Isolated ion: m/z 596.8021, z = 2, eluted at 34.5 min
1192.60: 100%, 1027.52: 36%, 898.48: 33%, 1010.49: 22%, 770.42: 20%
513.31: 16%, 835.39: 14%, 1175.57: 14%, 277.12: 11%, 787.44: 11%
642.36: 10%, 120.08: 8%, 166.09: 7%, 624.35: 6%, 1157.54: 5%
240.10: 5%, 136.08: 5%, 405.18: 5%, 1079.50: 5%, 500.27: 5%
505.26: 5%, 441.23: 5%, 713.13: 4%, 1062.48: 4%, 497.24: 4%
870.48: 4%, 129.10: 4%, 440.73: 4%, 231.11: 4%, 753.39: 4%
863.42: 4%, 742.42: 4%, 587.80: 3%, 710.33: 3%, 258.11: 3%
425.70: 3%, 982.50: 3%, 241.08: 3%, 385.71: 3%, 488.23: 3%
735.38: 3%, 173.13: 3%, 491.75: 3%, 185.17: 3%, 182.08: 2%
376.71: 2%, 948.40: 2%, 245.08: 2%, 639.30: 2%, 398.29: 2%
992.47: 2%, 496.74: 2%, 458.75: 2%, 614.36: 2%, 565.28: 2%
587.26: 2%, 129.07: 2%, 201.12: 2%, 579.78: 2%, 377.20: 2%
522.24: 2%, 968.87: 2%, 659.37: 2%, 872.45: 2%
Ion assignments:
  166.09 y1 +F
  398.29 b3 +RKL
  513.31 b4 +D
  642.36 b5 +E
  770.42 b6 +Q
  385.71 b6(2+)
  898.48 b7 +Q
  1027.52 b8 +E
  277.12 y2-H2O
  405.18 y3-H2O
  624.35 b5-H2O
  753.39 b6-NH3
  376.71 b6-H2O(2+)
  377.20 b6-NH3(2+)
  440.73 b7-H2O(2+)
  441.23 b7-NH3(2+)
  1010.49 b8-NH3
  505.26 b8-H2O(2+)
  614.36 a5
  742.42 a6
  870.48 a7
  587.80 prec-H2O(2+)
  1192.60 prec
  240.10 int. EQ-H2O
  245.08 int. DE
  258.11 int. EQ
  120.08 imm F
Possible peptides:
* RKLDEQQEF (prob. 99%)
Elemental formula: C51H81N15O18
Theoretical neutral mass: 1191.5884 Da
Precursor mass error: +1.0 ppm
Cleavages seen: 6 of 8
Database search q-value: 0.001
Protein's organism: Homo sapiens
Neutral mass: 1191.590 Da
Residues whose order the peaks leave open: R1-L3

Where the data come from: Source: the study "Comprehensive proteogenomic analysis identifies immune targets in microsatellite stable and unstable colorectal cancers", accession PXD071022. The specimen is from Homo sapiens. Conditions of this sample: material: primary tumor tissue (colon); clinical group: colorectal adenocarcinoma; extract: HLA class I peptides (W6/32 immunoprecipitation). The analysis was done without digesting the sample with a protease. These spectra were measured on Orbitrap Ascend.